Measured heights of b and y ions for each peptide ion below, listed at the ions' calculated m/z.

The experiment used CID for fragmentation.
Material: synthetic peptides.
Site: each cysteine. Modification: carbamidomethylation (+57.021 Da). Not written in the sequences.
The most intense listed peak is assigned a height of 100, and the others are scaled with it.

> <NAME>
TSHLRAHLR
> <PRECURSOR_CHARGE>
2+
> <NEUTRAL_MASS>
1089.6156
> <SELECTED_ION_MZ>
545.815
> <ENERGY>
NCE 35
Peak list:
916.51; 100 <b8>
496.30; 46 <y4>
175.12; 41 <y1>
402.22; 31 <b7(2+)>
803.43; 27 <b7>
458.76; 26 <b8(2+)>
595.33; 26 <b5>
326.15; 22 <b3>
451.78; 22 <y7(2+)>
425.26; 15 <y3>
439.23; 14 <b4>
495.29; 14 <y8(2+)>
288.20; 13 <y2>
383.25; 9 <y6(2+)>
666.37; 8 <b6>
652.40; 4 <y5>
189.09; 2 <b2>
765.48; 2 <y6>
902.54; 2 <y7>
333.69; 1 <b6(2+)>

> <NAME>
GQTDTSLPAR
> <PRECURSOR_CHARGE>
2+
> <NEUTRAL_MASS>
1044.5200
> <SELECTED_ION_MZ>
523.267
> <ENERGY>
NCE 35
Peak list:
343.21; 100 <y3>
860.45; 67 <y8>
703.33; 50 <b7>
759.40; 30 <y7>
543.32; 27 <y5>
456.29; 23 <y4>
503.21; 20 <b5>
186.09; 17 <b2>
644.37; 17 <y6>
402.16; 13 <b4>
590.24; 13 <b6>
287.14; 10 <b3>
494.76; 10 <y9(2+)>
175.12; 7 <y1>
430.73; 7 <y8(2+)>
800.38; 7 <b8>
871.42; 7 <b9>

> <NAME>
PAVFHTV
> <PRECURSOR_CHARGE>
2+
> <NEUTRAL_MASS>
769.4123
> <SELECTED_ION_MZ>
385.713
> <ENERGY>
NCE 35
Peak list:
268.17; 100 <b3>
327.17; 34 <b6(2+)>
602.33; 16 <y5>
169.10; 10 <b2>
653.34; 10 <b6>
552.29; 7 <b5>
219.13; 6 <y2>
673.37; 6 <y6>
276.65; 4 <b5(2+)>
503.26; 4 <y4>
118.09; 3 <y1>
356.19; 2 <y3>
337.19; 1 <y6(2+)>

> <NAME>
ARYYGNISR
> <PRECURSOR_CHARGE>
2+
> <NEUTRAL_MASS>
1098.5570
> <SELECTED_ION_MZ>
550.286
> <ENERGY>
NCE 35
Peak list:
872.43; 100 <y7>
709.36; 52 <y6>
838.42; 49 <b7>
925.45; 38 <b8>
725.34; 36 <b6>
228.15; 19 <b2>
245.14; 19 <y4(2+)>
514.77; 18 <y8(2+)>
175.12; 16 <y1>
611.29; 15 <b5>
375.24; 14 <y3>
262.15; 12 <y2>
363.17; 12 <b6(2+)>
419.71; 10 <b7(2+)>
436.72; 9 <y7(2+)>
463.23; 9 <b8(2+)>
489.28; 9 <y4>
391.21; 8 <b3>
546.30; 7 <y5>
277.64; 2 <b4(2+)>
306.15; 1 <b5(2+)>

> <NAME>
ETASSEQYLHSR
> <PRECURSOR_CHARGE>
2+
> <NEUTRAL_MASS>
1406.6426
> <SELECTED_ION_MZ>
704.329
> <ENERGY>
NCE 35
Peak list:
399.21; 100 <y3>
512.29; 70 <y4>
675.36; 60 <y5>
262.15; 48 <y2>
803.42; 46 <y6>
589.28; 42 <y10(2+)>
1019.49; 40 <y8>
639.81; 37 <y11(2+)>
932.46; 36 <y7>
553.76; 35 <y9(2+)>
1106.52; 27 <y9>
1146.51; 26 <b10>
510.25; 14 <y8(2+)>
1009.45; 12 <b9>
1177.56; 10 <y10>
896.36; 9 <b8>
605.24; 6 <b6>
1233.54; 6 <b11>
466.73; 3 <y7(2+)>
231.10; 2 <b2>
302.13; 2 <b3>
389.17; 2 <b4>
402.21; 2 <y6(2+)>
476.20; 2 <b5>
733.30; 2 <b7>

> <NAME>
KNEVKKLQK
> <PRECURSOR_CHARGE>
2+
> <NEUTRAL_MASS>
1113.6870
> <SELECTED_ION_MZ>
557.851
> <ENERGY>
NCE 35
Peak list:
493.80; 100 <y8(2+)>
484.80; 60 <b8(2+)>
986.60; 17 <y8>
743.51; 11 <y6>
872.56; 9 <y7>
840.53; 8 <b7>
372.19; 7 <b3>
516.35; 6 <y4>
968.59; 6 <b8>
471.26; 5 <b4>
644.45; 5 <y5>
388.26; 4 <y3>
599.35; 3 <b5>
275.17; 2 <y2>
727.45; 2 <b6>

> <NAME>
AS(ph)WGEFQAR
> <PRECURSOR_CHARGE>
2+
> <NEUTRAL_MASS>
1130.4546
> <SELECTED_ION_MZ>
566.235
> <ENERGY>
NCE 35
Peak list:
521.28; 100 <y4>
707.35; 66 <y6>
447.22; 48 <y7(2+)>
893.43; 41 <y7>
611.19; 29 <b5>
374.21; 28 <y3>
650.33; 21 <y5>
246.16; 19 <y2>
530.72; 18 <y8(2+)>
482.14; 14 <b4>
957.35; 11 <b8>
175.12; 9 <y1>
239.04; 9 <b2>
886.31; 9 <b7>
425.12; 5 <b3>
261.15; 3 <y4(2+)>
325.67; 3 <y5(2+)>
758.25; 3 <b6>
354.18; 1 <y6(2+)>
1060.42; 1 <y8>